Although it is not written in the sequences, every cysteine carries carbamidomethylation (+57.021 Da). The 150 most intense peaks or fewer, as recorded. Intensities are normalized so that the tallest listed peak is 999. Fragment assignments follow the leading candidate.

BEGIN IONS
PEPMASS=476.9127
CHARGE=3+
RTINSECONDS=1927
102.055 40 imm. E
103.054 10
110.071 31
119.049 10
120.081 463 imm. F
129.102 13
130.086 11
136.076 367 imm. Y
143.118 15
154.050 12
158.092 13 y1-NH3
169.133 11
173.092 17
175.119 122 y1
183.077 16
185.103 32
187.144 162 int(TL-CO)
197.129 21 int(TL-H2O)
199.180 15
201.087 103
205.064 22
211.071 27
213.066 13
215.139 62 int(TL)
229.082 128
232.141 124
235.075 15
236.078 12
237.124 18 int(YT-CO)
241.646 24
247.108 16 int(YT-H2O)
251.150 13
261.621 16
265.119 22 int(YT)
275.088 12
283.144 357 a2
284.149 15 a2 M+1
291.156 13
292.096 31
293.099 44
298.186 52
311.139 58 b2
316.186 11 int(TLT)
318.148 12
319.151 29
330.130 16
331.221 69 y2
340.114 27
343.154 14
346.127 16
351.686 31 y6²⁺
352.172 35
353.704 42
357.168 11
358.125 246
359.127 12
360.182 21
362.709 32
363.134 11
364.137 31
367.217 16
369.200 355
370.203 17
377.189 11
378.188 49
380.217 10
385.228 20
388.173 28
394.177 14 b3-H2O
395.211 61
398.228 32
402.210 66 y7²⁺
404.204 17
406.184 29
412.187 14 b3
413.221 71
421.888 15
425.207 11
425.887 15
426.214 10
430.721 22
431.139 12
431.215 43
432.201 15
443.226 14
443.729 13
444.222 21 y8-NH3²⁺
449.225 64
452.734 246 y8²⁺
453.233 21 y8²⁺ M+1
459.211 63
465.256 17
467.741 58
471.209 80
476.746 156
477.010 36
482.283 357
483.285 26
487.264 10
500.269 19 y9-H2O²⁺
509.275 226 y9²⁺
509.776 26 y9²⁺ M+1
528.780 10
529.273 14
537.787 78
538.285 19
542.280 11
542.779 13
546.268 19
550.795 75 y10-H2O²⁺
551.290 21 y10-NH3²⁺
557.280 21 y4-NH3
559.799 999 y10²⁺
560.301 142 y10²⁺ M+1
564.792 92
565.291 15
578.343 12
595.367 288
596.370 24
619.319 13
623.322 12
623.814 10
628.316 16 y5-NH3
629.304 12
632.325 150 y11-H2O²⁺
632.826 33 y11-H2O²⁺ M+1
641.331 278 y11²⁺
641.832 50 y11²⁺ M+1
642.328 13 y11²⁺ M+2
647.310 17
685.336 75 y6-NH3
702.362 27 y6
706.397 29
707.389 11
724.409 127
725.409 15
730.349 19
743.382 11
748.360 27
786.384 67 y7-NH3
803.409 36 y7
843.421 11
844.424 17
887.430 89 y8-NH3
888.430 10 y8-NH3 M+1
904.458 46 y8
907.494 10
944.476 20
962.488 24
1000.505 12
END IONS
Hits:
#1 FYTLTTGANERR: very strong, 99%
Explained intensity: 53%; Cleavages seen: 8 of 11; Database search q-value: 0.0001; Source protein: PsbP C-terminal domain-containing protein (KIW84_035609, A0A9D4Y203); Protein's organism: Pisum sativum; Observed mass: 1427.716 Da

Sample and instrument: Sample: Lathyrus oleraceus. Experimental condition: material: chloroplast membrane fraction; extract: sucrose gradient membrane fraction, in-gel tryptic digest. The digesting enzyme was trypsin. Acquisition was done on Orbitrap Eclipse.